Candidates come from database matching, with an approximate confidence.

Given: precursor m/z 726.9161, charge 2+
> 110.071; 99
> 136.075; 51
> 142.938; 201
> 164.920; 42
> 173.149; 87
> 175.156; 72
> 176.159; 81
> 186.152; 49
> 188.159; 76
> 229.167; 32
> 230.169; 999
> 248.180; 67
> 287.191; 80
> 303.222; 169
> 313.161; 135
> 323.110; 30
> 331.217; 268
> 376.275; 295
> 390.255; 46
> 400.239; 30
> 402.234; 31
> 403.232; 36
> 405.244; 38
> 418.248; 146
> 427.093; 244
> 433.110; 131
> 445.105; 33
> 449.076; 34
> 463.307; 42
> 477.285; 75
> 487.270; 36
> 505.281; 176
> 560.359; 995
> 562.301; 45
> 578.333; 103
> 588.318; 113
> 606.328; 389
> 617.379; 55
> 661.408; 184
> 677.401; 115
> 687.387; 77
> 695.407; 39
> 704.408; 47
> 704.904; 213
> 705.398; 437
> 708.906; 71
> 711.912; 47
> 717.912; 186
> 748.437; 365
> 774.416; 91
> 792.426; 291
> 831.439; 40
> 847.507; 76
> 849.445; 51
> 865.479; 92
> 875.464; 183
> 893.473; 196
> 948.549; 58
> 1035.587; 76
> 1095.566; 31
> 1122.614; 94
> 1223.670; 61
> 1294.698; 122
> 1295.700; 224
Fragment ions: {"376.275": "y1+ +K[TMT6plex]", "463.307": "y2+ +S", "560.359": "y3+ +P", "661.408": "y4+ +T", "748.437": "y5+ +S", "847.507": "y6+ +V", "948.549": "y7+ +T", "1035.587": "y8+ +S", "1122.614": "y9+ +S", "331.217": "b1+ +[TMT6plex]-T", "418.248": "b2+ +S", "505.281": "b3+ +S", "606.328": "b4+ +T", "705.398": "b5+ +V", "792.426": "b6+ +S", "893.473": "b7+ +T", "400.239": "b2-H2O+", "487.270": "b3-H2O+", "588.318": "b4-H2O+", "687.387": "b5-H2O+", "774.416": "b6-H2O+", "875.464": "b7-H2O+", "303.222": "a1+", "390.255": "a2+", "477.285": "a3+", "578.333": "a4+", "677.401": "a5+", "865.479": "a7+", "717.912": "precursor-H2O++", "230.169": "tag ion"}
Candidate: [TMT6plex]-TSSTVSTPSK[TMT6plex]
Posterior probability: 99%
Molecular formula: C56[13C]8H111N13[15N]2O22
Measured neutral mass: 1451.818 Da
Residues whose order the peaks leave open: none

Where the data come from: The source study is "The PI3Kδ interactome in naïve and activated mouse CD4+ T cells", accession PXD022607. The biological material was derived from Mus musculus. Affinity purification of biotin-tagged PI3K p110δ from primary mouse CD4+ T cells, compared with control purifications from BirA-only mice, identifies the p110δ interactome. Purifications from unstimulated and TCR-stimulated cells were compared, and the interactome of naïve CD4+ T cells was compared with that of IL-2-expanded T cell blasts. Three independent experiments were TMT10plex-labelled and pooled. Experimental condition: material: CD4+ T cell blasts; extract: streptavidin affinity purification; mixed: p110δ-AviTag vs control pull-down, unstimulated vs TCR-stimulated. Protease: trypsin. Precursors were fragmented using HCD; instrument: Q Exactive Plus.